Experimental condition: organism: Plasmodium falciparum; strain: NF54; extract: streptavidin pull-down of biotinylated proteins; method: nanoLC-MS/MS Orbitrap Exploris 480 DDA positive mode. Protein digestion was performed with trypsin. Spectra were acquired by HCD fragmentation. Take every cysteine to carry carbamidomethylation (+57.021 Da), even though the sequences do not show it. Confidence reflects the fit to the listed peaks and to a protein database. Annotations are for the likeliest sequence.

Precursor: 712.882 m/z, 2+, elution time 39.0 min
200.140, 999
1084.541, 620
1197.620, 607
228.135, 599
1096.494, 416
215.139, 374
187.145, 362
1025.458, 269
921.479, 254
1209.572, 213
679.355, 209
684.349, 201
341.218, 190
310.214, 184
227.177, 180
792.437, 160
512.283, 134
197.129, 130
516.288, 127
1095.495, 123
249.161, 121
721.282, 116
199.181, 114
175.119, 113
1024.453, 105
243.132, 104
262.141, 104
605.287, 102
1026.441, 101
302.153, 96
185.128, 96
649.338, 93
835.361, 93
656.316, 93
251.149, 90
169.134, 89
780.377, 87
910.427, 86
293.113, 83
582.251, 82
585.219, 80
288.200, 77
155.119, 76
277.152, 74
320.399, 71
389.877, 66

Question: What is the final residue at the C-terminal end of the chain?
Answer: Arginine [R].

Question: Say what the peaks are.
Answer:
y1: 175.119
y2: 288.200
y4: 516.288
y5: 679.355
y6: 792.437
y7: 921.479
y8: 1084.541
y9: 1197.620
b2: 228.135
b3: 341.218
a2: 200.140
internal-II-CO: 199.181
internal-EI-CO: 215.139
internal-II: 227.177
internal-EI: 243.132
internal-YE: 293.113

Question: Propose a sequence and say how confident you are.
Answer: NIIYEIYNNLR [high, 99%]

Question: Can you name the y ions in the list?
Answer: y1, y2, y4, y5, y6, y7, y8 and y9.

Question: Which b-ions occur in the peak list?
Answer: b2 and b3.

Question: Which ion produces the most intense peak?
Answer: What appears at m/z 200.140 is a2, namely the first 2 residues (NI), charge 1+, minus CO.